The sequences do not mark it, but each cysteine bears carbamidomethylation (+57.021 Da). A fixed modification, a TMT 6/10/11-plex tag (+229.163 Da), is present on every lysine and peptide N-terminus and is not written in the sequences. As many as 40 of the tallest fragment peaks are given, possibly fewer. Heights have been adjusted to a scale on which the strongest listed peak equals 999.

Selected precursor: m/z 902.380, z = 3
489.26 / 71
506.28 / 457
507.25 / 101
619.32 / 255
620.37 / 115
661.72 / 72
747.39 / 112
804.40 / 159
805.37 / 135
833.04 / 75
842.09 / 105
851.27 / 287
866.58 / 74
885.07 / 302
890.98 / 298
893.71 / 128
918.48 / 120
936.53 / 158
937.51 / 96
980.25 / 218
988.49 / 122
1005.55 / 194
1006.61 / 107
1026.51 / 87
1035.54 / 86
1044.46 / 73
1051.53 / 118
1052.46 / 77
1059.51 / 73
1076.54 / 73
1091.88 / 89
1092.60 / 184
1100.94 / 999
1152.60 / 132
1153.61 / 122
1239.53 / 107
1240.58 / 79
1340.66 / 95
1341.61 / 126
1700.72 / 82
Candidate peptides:
* ACDCSLDTSTCEASNGQICNGR, 99%
Chemical formula: C99[13C]4H170N33[15N]O43S4
Share of listed intensity explained: 76%
Cleavages seen: 12 of 21
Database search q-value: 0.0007
Protein: Integrin beta-1 (ITGB1, P05556)
Measured neutral mass: 2704.118 Da
Specificity: one end was not made by the enzyme
Order not fixed by the main ion series: A1-L6, C11-E12, C19-R22
Marked peaks: 489.26 y4-NH3, 506.28 y4, 507.25 y4 M+1, 619.32 y5, 620.37 y5 M+1, 747.39 y6, 804.40 y7, 842.09 b13-H2O++, 851.27 b13++, 885.07 y16++ or b14-H2O++, 918.48 y8, 936.53 b6, 937.51 b6 M+1, 980.25 b16++, 988.49 y9-NH3, 1005.55 y9, 1006.61 y9 M+1, 1051.53 b7, 1052.46 b7 M+1, 1059.51 y10-NH3, 1076.54 y10, 1100.94 b18++, 1152.60 b8, 1239.53 b9, 1240.58 b9 M+1, 1340.66 b10, 1700.72 b13

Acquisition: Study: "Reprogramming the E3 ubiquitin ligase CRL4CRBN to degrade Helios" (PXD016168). This sample is of Homo sapiens origin. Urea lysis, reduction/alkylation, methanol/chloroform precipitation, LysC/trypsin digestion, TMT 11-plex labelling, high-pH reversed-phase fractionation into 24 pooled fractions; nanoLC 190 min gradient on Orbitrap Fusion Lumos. The sample: run type: fraction series; strain: Jurkat; material: cells; health: T-cell acute lymphoblastic leukemia cell line; time: 4 hours; tmt channels: vehicle (DMSO) x3, ALV1 1 µM, ALV2 1 µM; fraction: 14. The protein sample was treated with trypsin for digestion. Peptides were fragmented with CID and the spectra were recorded on Orbitrap Fusion Lumos. MS2 resolution: low (0.5 m/z tolerance).